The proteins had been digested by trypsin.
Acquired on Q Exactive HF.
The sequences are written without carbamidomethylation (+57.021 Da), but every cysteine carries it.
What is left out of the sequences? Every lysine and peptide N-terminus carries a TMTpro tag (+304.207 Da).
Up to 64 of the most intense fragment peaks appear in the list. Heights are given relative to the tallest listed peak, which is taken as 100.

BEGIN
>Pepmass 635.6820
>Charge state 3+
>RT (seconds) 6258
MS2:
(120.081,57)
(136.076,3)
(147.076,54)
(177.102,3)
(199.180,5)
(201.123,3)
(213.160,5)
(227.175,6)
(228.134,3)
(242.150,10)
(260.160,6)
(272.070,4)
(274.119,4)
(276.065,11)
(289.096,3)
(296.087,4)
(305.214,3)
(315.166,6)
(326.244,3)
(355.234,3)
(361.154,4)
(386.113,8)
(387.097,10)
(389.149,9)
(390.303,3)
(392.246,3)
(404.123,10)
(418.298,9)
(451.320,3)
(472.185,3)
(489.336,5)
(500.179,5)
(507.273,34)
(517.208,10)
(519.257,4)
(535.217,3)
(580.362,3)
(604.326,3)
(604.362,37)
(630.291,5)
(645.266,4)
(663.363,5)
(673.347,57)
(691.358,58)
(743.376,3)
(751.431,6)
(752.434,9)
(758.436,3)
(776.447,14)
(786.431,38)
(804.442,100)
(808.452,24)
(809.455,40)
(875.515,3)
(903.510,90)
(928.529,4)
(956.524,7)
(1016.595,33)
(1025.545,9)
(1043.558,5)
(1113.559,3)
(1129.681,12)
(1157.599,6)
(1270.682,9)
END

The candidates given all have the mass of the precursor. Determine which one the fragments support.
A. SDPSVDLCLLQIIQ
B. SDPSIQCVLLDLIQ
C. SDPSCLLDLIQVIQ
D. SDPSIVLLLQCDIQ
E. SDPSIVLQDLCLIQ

Answer: D
b and y ions matched in the spectrum: 6 for A, 7 for B, 6 for C, 11 for D and 9 for E.

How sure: almost certain
Peaks accounted for: y1 at 147.076, y2 at 260.160, y4 at 535.217, b1 at 392.246, b2 at 507.273, b3 at 604.326, b4 at 691.358, b5 at 804.442, b6 at 903.510, b7 at 1016.595, b8 at 1129.681, y2-H2O at 242.150, y4-H2O at 517.208, y5-H2O at 645.266, b4-H2O at 673.347, b5-H2O at 786.431, a4 at 663.363, a5 at 776.447, a6 at 875.515, internal-LL-CO at 199.180, internal-SI at 201.123, internal-IV at 213.160, internal-LL at 227.175, internal-CD at 276.065, internal-QC at 289.096, internal-IVL at 326.244, internal-LLQ at 355.234, internal-CDI at 389.149, internal-QCD at 404.123, tag ion at 305.214